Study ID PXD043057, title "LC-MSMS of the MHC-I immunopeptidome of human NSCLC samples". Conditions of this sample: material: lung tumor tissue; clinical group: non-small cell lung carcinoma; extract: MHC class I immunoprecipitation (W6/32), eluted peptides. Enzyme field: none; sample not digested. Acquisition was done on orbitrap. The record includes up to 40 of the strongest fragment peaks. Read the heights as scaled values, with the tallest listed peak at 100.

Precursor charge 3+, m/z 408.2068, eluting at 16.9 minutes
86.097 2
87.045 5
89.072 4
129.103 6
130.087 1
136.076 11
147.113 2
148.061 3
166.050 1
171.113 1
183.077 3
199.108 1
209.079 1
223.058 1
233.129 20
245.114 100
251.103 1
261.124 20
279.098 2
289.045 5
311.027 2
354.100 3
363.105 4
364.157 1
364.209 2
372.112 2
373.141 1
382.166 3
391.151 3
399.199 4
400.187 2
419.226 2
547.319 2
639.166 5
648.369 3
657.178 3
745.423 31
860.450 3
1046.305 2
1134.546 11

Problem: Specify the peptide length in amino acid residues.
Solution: The peptide has 11 residues.

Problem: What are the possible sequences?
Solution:
#1 AQYDPTKNASK - confident, 99%

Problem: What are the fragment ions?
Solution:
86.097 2 n/a
87.045 5 n/a
89.072 4 n/a
129.103 6 y1-H2O
130.087 1 y1-NH3
136.076 11 Imm-Y
147.113 2 y1
148.061 3 n/a
166.050 1 n/a
171.113 1 n/a
183.077 3 b2-NH3
199.108 1 n/a
209.079 1 n/a
223.058 1 n/a
233.129 20 n/a
245.114 100 n/a
251.103 1 n/a
261.124 20 n/a
279.098 2 n/a
289.045 5 n/a
311.027 2 n/a
354.100 3 n/a
363.105 4 n/a
364.157 1 n/a
364.209 2 y7-H2O 2+
372.112 2 n/a
373.141 1 n/a
382.166 3 n/a
391.151 3 n/a
399.199 4 n/a
400.187 2 n/a
419.226 2 y4
547.319 2 y5
639.166 5 n/a
648.369 3 y6
657.178 3 n/a
745.423 31 y7
860.450 3 y8
1046.305 2 n/a
1134.546 11 y10-NH3

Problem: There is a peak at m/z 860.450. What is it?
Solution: The peak at m/z 860.450 is the ion y8, which here means the last 8 residues (DPTKNASK), charge 1+.